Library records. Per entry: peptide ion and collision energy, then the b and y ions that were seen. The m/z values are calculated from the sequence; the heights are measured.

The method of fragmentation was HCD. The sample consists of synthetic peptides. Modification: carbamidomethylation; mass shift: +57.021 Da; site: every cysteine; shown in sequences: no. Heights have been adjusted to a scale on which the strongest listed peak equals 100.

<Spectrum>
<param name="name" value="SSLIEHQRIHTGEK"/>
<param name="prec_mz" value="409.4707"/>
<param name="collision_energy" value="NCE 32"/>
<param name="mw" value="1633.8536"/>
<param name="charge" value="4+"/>
<mz>147.1128 175.0713 276.1554 288.1554 333.1768 369.2002 412.2144 420.7379 434.2245 449.9091 476.2540 484.7672 487.6038 516.6145 553.2967 571.2834 617.8180 674.3600 684.3675 730.9020 951.5007 968.5272 1105.5861</mz>
<intensity>23 24 5 1 20 18 9 6 31 25 6 19 8 5 67 10 100 76 3 2 4 10 2</intensity>
<assignment>"y1" "b2" "y2" "b3" "y3" "y9 3+" "y10 3+" "y7 2+" "y4" "y11 3+" "b8 2+" "y8 2+" "y12 3+" "y13 3+" "y9 2+" "y5" "y10 2+" "y11 2+" "y6" "y12 2+" "b8" "y8" "y9"</assignment>
</Spectrum>

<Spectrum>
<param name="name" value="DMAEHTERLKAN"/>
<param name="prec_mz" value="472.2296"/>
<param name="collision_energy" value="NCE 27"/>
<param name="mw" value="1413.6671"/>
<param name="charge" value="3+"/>
<mz>133.0608 204.0979 247.0747 318.1118 332.1928 365.7140 416.2378 445.2769 484.7672 485.7060 549.2885 584.2133 584.8071 601.3780 606.2955 641.8141 650.3273 730.4206 831.4683 968.5272</mz>
<intensity>4 1 14 4 1 1 3 1 22 1 20 1 100 1 3 4 3 1 4 1</intensity>
<assignment>"y1" "y2" "b2" "b3" "y3" "y6 2+" "y7 2+" "y4" "y8 2+" "b8 2+" "y9 2+" "b5" "y10 2+" "y5" "b10 2+" "b11 2+" "y11 2+" "y6" "y7" "y8"</assignment>
</Spectrum>

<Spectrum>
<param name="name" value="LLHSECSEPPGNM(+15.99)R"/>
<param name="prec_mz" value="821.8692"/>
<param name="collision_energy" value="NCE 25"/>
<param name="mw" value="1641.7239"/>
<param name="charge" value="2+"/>
<mz>364.2343 451.2664 580.3090 687.3243 708.7852 740.3396 956.4142 1063.4296 1279.5042</mz>
<intensity>31 6 9 85 100 7 60 9 23</intensity>
<assignment>"b3" "b4" "b5" "y6" "y12 2+" "b6" "b8" "y9" "y11"</assignment>
</Spectrum>

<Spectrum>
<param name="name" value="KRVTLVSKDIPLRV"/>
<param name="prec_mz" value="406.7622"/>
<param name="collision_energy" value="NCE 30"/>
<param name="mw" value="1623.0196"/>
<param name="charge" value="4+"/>
<mz>118.0863 192.6395 233.1622 242.6657 243.1634 274.1874 285.2033 299.2078 299.7054 343.2135 349.2396 380.9082 384.2718 387.2714 392.7556 420.7687 456.8031 464.2847 484.3242 485.3195 499.3155 513.8190 514.3166 570.3610 570.8586 597.4083 598.4035 697.4719 712.4352 784.5040 840.5302 927.5622 1027.6259</mz>
<intensity>1 1 1 33 8 4 1 1 3 6 1 2 1 20 1 2 3 6 100 27 1 4 27 1 3 8 7 6 7 3 1 1 1</intensity>
<assignment>"y1" "b3 2+" "b6 3+" "y4 2+" "b4 2+" "y2" "b2" "y5 2+" "b5 2+" "b9 3+" "b6 2+" "b10 3+" "b3" "y3" "b7 2+" "y7 2+" "b8 2+" "y8 2+" "y4" "b4" "y13 3+" "y9 2+" "b9 2+" "y10 2+" "b10 2+" "y5" "b5" "b6" "y6" "b7" "y7" "y8" "b9"</assignment>
</Spectrum>

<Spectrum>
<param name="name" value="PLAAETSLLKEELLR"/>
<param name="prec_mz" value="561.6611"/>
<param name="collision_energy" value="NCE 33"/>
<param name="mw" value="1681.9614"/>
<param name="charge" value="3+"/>
<mz>175.1190 211.1441 282.1812 288.2030 353.2183 394.2372 401.2871 450.7793 482.2609 507.3213 530.3297 550.8373 577.3268 583.3086 601.3611 659.3723 665.8824 670.3406 698.3901 701.4010 736.9196 783.4247 787.4672 793.4616 900.5513 1013.6354 1100.6674 1201.7151 1330.7577 1401.7948</mz>
<intensity>10 32 11 2 3 6 6 3 3 2 10 5 1 2 16 27 14 5 1 29 100 2 26 33 19 5 8 5 2 1</intensity>
<assignment>"y1" "b2" "b3" "y2" "b4" "y6 2+" "y3" "y7 2+" "b5" "y8 2+" "y4" "y9 2+" "b11 2+" "b6" "y10 2+" "y5" "y11 2+" "b7" "b13 2+" "y12 2+" "y13 2+" "b8" "y6" "y14 2+" "y7" "y8" "y9" "y10" "y11" "y12"</assignment>
</Spectrum>

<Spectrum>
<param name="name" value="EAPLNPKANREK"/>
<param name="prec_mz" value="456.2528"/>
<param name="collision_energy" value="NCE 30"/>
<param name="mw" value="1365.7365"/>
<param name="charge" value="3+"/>
<mz>147.1128 201.0870 276.1554 309.1719 373.2194 411.2238 411.2294 421.7458 432.2565 478.7672 535.3093 546.2994 546.3015 583.8356 610.8228 617.3365 619.3542 745.4315 842.4843 956.5272 1069.6113</mz>
<intensity>2 5 1 3 6 1 1 44 1 48 40 4 4 100 1 16 4 3 16 3 1</intensity>
<assignment>"y1" "b2" "y2" "y5 2+" "y6 2+" "b4" "b8 2+" "y7 2+" "y3" "y8 2+" "y9 2+" "y4" "b10 2+" "y10 2+" "b11 2+" "y5" "y11 2+" "y6" "y7" "y8" "y9"</assignment>
</Spectrum>

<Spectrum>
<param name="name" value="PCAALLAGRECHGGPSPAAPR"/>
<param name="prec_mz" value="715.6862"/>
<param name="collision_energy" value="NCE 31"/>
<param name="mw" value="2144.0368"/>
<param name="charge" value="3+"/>
<mz>175.1190 258.0907 272.1717 329.1278 348.1954 400.1649 473.7463 513.2490 553.7617 598.3307 600.2866 626.3331 668.8161 695.3835 697.3268 724.8442 725.8375 752.4050 760.3628 809.4265 816.9048 873.4468 908.9654 937.4434 944.4839 1024.4993</mz>
<intensity>4 46 5 34 3 30 6 19 5 5 4 7 5 15 14 25 16 10 58 23 66 47 46 5 100 46</intensity>
<assignment>"y1" "b2" "y2" "b3" "y7 2+" "b4" "y10 2+" "b5" "y11 2+" "y6" "b11 2+" "b6" "b12 2+" "y7" "b13 2+" "y14 2+" "b14 2+" "y8" "y15 2+" "y9" "y16 2+" "y17 2+" "y18 2+" "b19 2+" "y19 2+" "y20 2+"</assignment>
</Spectrum>

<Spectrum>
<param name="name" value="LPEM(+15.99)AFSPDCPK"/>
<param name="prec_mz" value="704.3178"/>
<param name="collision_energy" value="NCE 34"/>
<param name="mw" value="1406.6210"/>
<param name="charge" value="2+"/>
<mz>147.1128 211.1441 244.1656 340.1867 404.1962 487.2221 519.2231 534.7281 558.2592 599.2494 616.2759 647.7758 703.3079 705.3276 792.3597 850.3763 921.4135 1004.4393 1068.4489 1197.4915 1294.5442</mz>
<intensity>15 19 62 15 51 8 8 2 6 3 100 38 70 4 4 49 50 40 18 11 2</intensity>
<assignment>"y1" "b2" "y2" "b3" "y3" "b4" "y4" "y9 2+" "b5" "y10 2+" "y5" "y11 2+" "y6" "b6" "b7" "y7" "y8" "b9" "y9" "y10" "y11"</assignment>
</Spectrum>

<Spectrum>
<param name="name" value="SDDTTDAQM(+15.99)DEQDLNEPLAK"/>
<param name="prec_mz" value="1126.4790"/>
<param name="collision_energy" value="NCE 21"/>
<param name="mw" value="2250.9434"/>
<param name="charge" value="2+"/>
<mz>147.1128 218.1499 419.1409 428.2867 520.1885 557.3293 635.2155 671.3723 706.2526 784.4564 809.3749 834.3112 866.8884 899.4833 917.4122 967.9360 981.3466 1025.4495 1027.5419 1096.3735 1156.5845 1225.4161 1271.6113 1353.4747 1418.6467 1468.5016 1546.7053 1581.5857 1617.7424 1695.6287 1732.7694 1824.6713</mz>
<intensity>7 16 8 100 6 26 20 29 21 16 4 23 10 22 25 17 9 11 13 9 14 10 24 11 32 8 23 10 20 7 10 20</intensity>
<assignment>"y1" "y2" "b4" "y4" "b5" "y5" "b6" "y6" "b7" "y7" "y14 2+" "b8" "y15 2+" "y8" "y16 2+" "y17 2+" "b9" "y18 2+" "y9" "b10" "y10" "b11" "y11" "b12" "y12" "b13" "y13" "b14" "y14" "b15" "y15" "b16"</assignment>
</Spectrum>

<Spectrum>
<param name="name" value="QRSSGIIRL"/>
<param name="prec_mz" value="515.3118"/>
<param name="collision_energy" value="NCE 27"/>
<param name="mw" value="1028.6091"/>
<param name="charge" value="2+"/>
<mz>132.1019 285.1670 288.2030 401.2871 449.7645 571.3926 629.3365 658.4246 742.4206 745.4567</mz>
<intensity>13 19 11 17 100 15 54 13 41 74</intensity>
<assignment>"y1" "b2" "y2" "y3" "b8 2+" "y5" "b6" "y6" "b7" "y7"</assignment>
</Spectrum>

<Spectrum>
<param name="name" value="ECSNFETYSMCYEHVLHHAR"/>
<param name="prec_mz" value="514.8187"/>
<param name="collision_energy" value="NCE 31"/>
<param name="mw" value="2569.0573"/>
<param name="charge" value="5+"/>
<mz>175.1190 192.1111 246.1561 260.6406 290.0805 366.7168 377.1125 383.2150 435.2463 441.2121 484.8923 491.1555 499.7676 513.9030 520.2739 581.2993 633.3580 638.2239 661.3146 726.8348 732.4264 770.3508 851.8825 869.4853 998.5279 1161.5912</mz>
<intensity>20 10 16 3 11 3 3 37 28 10 3 18 14 15 46 40 52 23 96 37 22 100 10 23 8 4</intensity>
<assignment>"y1" "y3 2+" "y2" "y4 2+" "b2" "y6 2+" "b3" "y3" "y7 2+" "y10 3+" "y11 3+" "b4" "y8 2+" "y12 3+" "y4" "y9 2+" "y5" "b5" "y10 2+" "y11 2+" "y6" "y12 2+" "y13 2+" "y7" "y8" "y9"</assignment>
</Spectrum>

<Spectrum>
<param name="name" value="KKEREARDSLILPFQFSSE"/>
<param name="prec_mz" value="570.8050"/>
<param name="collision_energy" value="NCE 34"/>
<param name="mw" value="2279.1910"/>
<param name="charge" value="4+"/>
<mz>129.1022 148.0604 235.0925 248.1451 257.1972 322.1245 338.5211 367.5317 386.2398 405.2264 442.9211 449.7645 469.1929 480.6158 507.2780 512.9667 550.7940 561.9896 597.2515 604.6757 607.3360 653.6985 663.8781 671.3835 682.7092 720.4201 768.9465 841.3727 842.4807 898.5217 906.5099 980.0442 1013.5486</mz>
<intensity>5 69 75 3 1 11 1 1 1 3 13 1 3 39 6 25 2 4 1 4 19 3 55 1 1 100 2 1 33 1 30 1 1</intensity>
<assignment>"b2 2+" "y1" "y2" "b6 3+" "b2" "y3" "b8 3+" "b9 3+" "b3" "b10 3+" "b11 3+" "b7 2+" "y4" "b12 3+" "b8 2+" "b13 3+" "b9 2+" "b14 3+" "y5" "b15 3+" "b10 2+" "b16 3+" "b11 2+" "b5" "b17 3+" "b12 2+" "b13 2+" "y7" "b14 2+" "b7" "b15 2+" "b16 2+" "b8"</assignment>
</Spectrum>